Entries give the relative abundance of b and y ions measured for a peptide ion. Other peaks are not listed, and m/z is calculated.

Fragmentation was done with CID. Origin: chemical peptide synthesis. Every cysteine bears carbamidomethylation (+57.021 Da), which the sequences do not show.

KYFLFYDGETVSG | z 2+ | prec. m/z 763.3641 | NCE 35
262.140|3.1 = y3
292.166|3.1 = b2
363.187|4.4 = y4
439.234|7.4 = b3
489.242|5.9 = b7^2+
492.230|1.2 = y5
549.251|8.3 = y6
552.318|51.0 = b4
582.274|5.6 = b9^2+
632.798|33.7 = b10^2+
664.278|30.2 = y7
682.332|45.8 = b11^2+
699.386|90.1 = b5
725.848|100.0 = b12^2+
827.342|55.6 = y8
862.450|43.3 = b6
974.410|22.2 = y9
977.477|21.0 = b7
1034.498|4.2 = b8
1087.494|12.6 = y10
1163.541|26.5 = b9
1234.563|4.7 = y11
1264.589|32.3 = b10
1363.657|62.3 = b11
1397.626|1.8 = y12

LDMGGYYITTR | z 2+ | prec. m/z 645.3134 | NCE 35
229.118|9.0 = b2
276.167|5.1 = y2
327.184|1.1 = y5^2+
360.159|6.5 = b3
377.214|39.7 = y3
417.180|7.8 = b4
437.227|0.3 = y7^2+
465.738|0.6 = y8^2+
474.202|8.0 = b5
490.298|36.6 = y4
531.258|100.0 = y9^2+
588.771|10.4 = y10^2+
637.265|55.1 = b6
653.362|67.3 = y5
800.328|21.2 = b7
816.425|27.8 = y6
873.446|41.1 = y7
913.412|25.6 = b8
930.468|74.1 = y8
1014.460|4.3 = b9
1061.508|41.8 = y9
1115.508|3.4 = b10
1176.535|6.2 = y10

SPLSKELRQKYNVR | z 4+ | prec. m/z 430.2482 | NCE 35
175.119|1.3 = y1
185.092|4.4 = b2
194.619|0.3 = y3^2+
227.134|0.1 = y5^3+
257.155|0.5 = b5^2+
274.187|1.9 = y2
276.150|2.2 = y4^2+
298.176|1.8 = b3
304.515|0.2 = b8^3+
340.198|0.3 = y5^2+
347.201|0.4 = b9^3+
359.549|93.8 = y8^3+
378.219|0.2 = b7^2+
388.230|4.4 = y3
389.900|0.8 = b10^3+
402.563|3.2 = y9^3+
404.227|10.1 = y6^2+
444.254|1.5 = b11^3+
445.261|7.0 = y10^3+
456.269|0.4 = b8^2+
474.272|65.1 = y11^3+
482.268|1.4 = b12^3+
482.278|1.4 = y7^2+
511.967|100.0 = y12^3+
515.291|1.3 = b13^3+
520.298|0.8 = b9^2+
538.820|9.5 = y8^2+
544.318|24.6 = y13^3+
551.294|3.2 = y4
584.346|3.8 = b10^2+
603.341|10.5 = y9^2+
642.346|8.7 = b6
665.878|0.1 = b11^2+
667.389|2.5 = y10^2+
679.389|0.2 = y5
710.905|4.9 = y11^2+
755.430|0.1 = b7
767.447|0.3 = y12^2+
772.433|0.1 = b13^2+
807.447|0.4 = y6
911.531|0.1 = b8